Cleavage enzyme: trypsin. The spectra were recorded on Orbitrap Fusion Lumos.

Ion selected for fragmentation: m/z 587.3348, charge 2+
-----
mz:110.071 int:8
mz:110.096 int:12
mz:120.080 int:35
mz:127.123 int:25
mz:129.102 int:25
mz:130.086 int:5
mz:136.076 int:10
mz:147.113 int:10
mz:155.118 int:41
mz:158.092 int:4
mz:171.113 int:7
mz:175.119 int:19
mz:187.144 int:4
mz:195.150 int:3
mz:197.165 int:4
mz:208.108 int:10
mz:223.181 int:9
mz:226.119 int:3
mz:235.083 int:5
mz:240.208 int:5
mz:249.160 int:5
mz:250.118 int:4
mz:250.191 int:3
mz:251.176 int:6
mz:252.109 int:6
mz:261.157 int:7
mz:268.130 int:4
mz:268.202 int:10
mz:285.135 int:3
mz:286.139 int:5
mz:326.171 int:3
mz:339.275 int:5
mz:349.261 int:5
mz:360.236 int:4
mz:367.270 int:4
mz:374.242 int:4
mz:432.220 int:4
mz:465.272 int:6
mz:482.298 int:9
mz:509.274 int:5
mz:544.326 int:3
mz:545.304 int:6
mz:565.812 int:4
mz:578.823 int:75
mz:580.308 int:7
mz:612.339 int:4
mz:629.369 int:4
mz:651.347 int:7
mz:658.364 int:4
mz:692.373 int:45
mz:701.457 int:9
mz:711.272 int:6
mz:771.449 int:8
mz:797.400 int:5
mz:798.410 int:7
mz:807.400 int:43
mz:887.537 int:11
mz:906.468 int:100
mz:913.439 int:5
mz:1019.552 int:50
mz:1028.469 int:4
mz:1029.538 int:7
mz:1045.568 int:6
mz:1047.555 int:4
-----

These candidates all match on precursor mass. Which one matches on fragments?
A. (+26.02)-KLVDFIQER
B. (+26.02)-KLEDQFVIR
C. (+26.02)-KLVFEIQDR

Selected: A, (+26.02)-KLVDFIQER.

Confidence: 0.90
Fragment annotation: 120.080 = immonium F, 127.123 = a1, 155.118 = b1, 158.092 = y1-NH3, 175.119 = y1, 240.208 = a2, 250.191 = b2-H2O, 251.176 = b2-NH3, 268.202 = b2, 339.275 = a3, 349.261 = b3-H2O, 367.270 = b3, 432.220 = y3, 465.272 = b4-NH3, 482.298 = b4, 545.304 = y4, 578.823 = precursor-NH3 2+, 612.339 = b5-NH3, 629.369 = b5, 692.373 = y5, 807.400 = y6, 906.468 = y7, 1019.552 = y8